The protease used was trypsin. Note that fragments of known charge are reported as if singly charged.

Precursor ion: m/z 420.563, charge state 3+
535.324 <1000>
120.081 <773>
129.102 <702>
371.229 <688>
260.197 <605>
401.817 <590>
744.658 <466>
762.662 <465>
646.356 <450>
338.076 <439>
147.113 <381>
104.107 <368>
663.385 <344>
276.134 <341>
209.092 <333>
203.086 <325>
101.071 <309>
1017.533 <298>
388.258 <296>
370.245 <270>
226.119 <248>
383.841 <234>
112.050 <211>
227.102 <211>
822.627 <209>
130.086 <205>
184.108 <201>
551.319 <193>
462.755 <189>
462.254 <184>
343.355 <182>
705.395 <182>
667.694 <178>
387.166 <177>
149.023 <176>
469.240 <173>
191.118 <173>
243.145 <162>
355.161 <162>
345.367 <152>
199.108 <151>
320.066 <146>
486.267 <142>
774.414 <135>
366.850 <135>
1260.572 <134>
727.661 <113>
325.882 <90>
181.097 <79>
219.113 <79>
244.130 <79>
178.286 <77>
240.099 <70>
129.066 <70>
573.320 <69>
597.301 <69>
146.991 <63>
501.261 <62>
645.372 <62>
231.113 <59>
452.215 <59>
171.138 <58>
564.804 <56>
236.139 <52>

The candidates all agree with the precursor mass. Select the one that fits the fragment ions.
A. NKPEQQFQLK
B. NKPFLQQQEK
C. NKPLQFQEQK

A, that is, NKPEQQFQLK. Totals of matched b and y ions: 10 for A, 4 for B and 4 for C.

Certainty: 99%
Fragment assignments:
101.071  imm. Q
120.081  imm. F
129.102  y1-H2O
130.086  y1-NH3
147.113  y1
226.119  b2-NH3
243.145  b2
260.197  y2
355.161  internal-PEQ
370.245  y3-H2O
371.229  y3-NH3
388.258  y3
452.215  b4-NH3
469.240  b4
535.324  y4
564.804  y9-NH3²⁺
573.320  y9²⁺
597.301  b5
646.356  y5-NH3
663.385  y5
774.414  y6-NH3
1017.533  y8